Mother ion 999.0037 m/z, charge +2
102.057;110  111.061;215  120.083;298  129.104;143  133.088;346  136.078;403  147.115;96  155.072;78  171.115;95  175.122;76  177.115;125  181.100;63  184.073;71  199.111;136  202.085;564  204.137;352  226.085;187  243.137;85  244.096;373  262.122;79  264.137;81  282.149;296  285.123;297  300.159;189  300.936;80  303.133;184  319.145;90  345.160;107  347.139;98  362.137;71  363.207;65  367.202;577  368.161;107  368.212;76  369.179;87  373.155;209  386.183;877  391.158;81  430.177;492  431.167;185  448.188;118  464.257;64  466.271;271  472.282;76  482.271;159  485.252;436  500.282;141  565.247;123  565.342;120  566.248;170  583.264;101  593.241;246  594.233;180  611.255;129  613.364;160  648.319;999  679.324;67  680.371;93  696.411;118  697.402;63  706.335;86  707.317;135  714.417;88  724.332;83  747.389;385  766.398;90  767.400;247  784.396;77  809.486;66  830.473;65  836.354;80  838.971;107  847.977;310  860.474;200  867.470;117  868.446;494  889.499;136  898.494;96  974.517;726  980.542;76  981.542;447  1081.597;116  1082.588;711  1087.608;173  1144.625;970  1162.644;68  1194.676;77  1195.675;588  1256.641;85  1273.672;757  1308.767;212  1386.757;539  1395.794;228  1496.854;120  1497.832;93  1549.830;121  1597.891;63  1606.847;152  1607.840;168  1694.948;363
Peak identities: 175.12 y1 | 386.18 y4 | 485.25 y5 | 648.32 y6 | 747.39 y7 | 860.47 y8 | 974.52 y9 | 1087.61 y10 | 1144.63 y11 | 1273.67 y12 | 1386.76 y13 | 1549.83 y14 | 1606.85 y15 | 244.10 b2 | 448.19 b4 | 611.26 b5 | 724.33 b6 | 1256.64 y12-17 | 868.45 y16-18^2 | 226.09 b2-18 | 373.16 b3-18 | 430.18 b4-18 | 431.17 b4-17 | 593.24 b5-18 | 594.23 b5-17 | 706.34 b6-18 | 707.32 b6-17 | 836.35 b7-17 | 102.06 a1 | 171.12 internal GI | 243.14 internal LE | 262.12 internal NF | 282.15 internal LEG-18 | 300.16 internal LEG | 319.15 internal NFG | 120.08 immonium F | 136.08 immonium Y | 1607.84 y15 M+1
What it could be:
  ENFGYLEGINLVYVGD(-18.01)GR [good, 85%]
  something unlisted [speculative, 15%]
Modifications: dehydration on D16 | Chemical formula: C91H133N23O28 | Monoisotopic mass: 1995.9690 Da | Error: +11.9 ppm | Cleavages seen: 14 of 17 | Protein match: Ornithine carbamoyltransferase (argF, A0AAW9K323) | Position in protein: 149-166 | Precursor neutral mass: 1995.993 Da

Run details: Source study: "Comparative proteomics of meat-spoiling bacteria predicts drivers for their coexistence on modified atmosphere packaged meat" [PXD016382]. Experimental condition: material: bacterial cells; medium: meat simulation medium; time: exponential growth phase. Digestion: trypsin. Measured on Q Exactive HF-X (HCD).